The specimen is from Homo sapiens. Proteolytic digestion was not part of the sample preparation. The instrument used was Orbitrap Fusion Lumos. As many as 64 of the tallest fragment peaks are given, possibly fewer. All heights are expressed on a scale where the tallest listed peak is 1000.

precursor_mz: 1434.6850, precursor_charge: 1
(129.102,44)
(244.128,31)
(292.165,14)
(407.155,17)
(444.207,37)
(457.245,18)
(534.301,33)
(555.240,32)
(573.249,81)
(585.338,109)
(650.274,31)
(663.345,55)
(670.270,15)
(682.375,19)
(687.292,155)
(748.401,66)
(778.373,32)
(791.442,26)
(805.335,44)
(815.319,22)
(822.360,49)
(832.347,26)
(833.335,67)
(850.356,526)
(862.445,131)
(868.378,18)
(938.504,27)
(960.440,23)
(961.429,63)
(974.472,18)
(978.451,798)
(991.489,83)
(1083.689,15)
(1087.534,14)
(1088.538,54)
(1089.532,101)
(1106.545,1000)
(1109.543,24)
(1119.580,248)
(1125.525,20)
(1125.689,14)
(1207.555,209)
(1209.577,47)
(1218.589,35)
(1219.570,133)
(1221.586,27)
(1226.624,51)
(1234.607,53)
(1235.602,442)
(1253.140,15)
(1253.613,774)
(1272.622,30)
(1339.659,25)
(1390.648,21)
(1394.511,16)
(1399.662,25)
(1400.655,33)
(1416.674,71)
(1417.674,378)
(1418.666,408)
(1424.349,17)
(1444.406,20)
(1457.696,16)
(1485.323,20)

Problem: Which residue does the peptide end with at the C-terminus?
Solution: Y = tyrosine.

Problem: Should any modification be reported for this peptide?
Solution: No, there is none to report.

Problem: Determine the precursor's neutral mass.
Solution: 1433.678 Da [(m/z − 1.00728) × 1].

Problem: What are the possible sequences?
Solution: AEDKENYKKFY (very strong, 99%)

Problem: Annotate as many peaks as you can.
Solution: internal DK (244.13), internal YK (292.17), internal ENY (407.16), b4 (444.21), y3 (457.25), internal NYKK (534.30), b5-H2O (555.24), b5 (573.25), y4 (585.34), b6-NH3 (670.27), b6 (687.29), y5 (748.40), a7 (822.36), b7-H2O (832.35), b7-NH3 (833.34), b7 (850.36), y6 (862.45), b8-H2O (960.44), b8-NH3 (961.43), b8 (978.45), y7 (991.49), b9-H2O (1088.54), b9 (1106.55), y8 (1119.58), y9 (1234.61), b10-H2O (1235.60), b10 (1253.61), p-H2O (1416.67)